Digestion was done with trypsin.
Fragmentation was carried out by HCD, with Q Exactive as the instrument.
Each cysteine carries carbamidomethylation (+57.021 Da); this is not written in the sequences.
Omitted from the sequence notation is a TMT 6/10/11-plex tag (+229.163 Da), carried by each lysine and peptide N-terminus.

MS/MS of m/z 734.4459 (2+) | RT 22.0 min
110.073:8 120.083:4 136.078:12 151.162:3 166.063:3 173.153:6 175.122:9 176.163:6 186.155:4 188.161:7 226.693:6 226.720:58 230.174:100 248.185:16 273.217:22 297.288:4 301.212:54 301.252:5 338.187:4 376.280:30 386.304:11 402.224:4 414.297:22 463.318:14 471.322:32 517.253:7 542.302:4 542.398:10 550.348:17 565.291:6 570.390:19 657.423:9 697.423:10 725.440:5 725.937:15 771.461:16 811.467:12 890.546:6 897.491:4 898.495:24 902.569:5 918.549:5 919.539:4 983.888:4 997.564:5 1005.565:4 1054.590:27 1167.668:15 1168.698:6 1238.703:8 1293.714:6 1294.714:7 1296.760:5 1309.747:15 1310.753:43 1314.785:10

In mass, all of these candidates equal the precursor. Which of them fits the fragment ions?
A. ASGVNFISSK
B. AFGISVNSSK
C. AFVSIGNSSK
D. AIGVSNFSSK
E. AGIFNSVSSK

D
Match counts for b and y ions: 7 for A, 7 for B, 7 for C, 17 for D and 9 for E.

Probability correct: 0.99
Annotation:
120.083,imm F
230.174,whole tag
273.217,a1
301.212,b1
376.280,y1
386.304,a2
414.297,b2
463.318,y2
471.322,b3
542.398,a4
550.348,y3
570.390,b4
657.423,b5
697.423,y4
725.440,precursor-H2O++
725.937,precursor-NH3++
771.461,b6
811.467,y5
890.546,a7
898.495,y6
918.549,b7
919.539,b7 13C
997.564,y7
1005.565,b8
1054.590,y8
1167.668,y9